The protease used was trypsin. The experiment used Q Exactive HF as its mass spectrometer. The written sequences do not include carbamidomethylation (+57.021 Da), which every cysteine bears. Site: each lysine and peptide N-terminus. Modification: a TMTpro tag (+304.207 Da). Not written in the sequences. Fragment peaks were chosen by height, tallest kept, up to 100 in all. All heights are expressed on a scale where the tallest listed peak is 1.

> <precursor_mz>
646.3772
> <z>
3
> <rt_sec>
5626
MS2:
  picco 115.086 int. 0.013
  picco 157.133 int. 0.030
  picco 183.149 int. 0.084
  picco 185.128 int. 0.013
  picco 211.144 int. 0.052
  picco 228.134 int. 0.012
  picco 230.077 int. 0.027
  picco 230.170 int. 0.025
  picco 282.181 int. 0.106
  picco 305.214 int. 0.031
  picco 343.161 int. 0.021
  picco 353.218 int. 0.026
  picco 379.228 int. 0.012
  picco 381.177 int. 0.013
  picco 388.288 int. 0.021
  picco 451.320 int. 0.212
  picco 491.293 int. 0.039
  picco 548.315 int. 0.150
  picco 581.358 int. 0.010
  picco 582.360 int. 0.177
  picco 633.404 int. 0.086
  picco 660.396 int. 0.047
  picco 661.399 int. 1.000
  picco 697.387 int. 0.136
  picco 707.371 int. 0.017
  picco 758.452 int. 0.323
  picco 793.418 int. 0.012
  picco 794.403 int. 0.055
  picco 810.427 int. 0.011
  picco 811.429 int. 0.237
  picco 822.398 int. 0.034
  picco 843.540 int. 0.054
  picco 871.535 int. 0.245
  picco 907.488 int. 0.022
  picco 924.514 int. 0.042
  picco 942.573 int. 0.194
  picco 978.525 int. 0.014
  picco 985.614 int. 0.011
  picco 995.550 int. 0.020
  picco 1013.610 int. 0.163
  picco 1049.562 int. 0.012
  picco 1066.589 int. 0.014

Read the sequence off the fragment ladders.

Precursor: m/z 646.3772; charge: 3+; neutral mass: 1936.110 Da.

y series, C-terminal residue first, counted from water plus a proton (19.018):
y1 451.320: +432.302 = K(+304.21)
y2 582.360: +131.040 = M
y3 697.387: +115.027 = D
y4 811.429: +114.042 = N
y5 924.514: +113.085 = L/I
y6 995.550: +71.036 = A
y7 1066.589: +71.039 = A
MH+ minus the last y ion: 870.53 = an unread stretch

b-ion series, N-terminus onward, starting at 1.007 (a proton):
b1 491.293: +490.286 = W with the terminal +304.21
b2 548.315: +57.022 = G
b3 661.399: +113.084 = L/I
b4 758.452: +97.053 = P
b5 871.535: +113.083 = L/I
b6 942.573: +71.038 = A
b7 1013.610: +71.037 = A

The peptide matched here is WGLPIAAINDMK; its mass is calculated as 1936.110 Da. Note that the steps do not separate L from I.

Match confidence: almost certain
Fragment matches: 157.133 internal-IA-CO, 183.149 internal-LP-CO, 185.128 internal-IA, 211.144 internal-LP, 228.134 internal-IN, 230.077 internal-ND, 282.181 internal-PIA, 305.214 tag ion, 343.161 internal-IND, 353.218 internal-PIAA, 451.320 y1, 491.293 b1, 548.315 b2, 582.360 y2, 633.404 a3, 661.399 b3, 697.387 y3, 758.452 b4, 793.418 y4-H2O, 794.403 y4-NH3, 811.429 y4, 843.540 a5, 871.535 b5, 907.488 y5-NH3, 924.514 y5, 942.573 b6, 978.525 y6-NH3, 985.614 a7, 995.550 y6, 1013.610 b7, 1049.562 y7-NH3, 1066.589 y7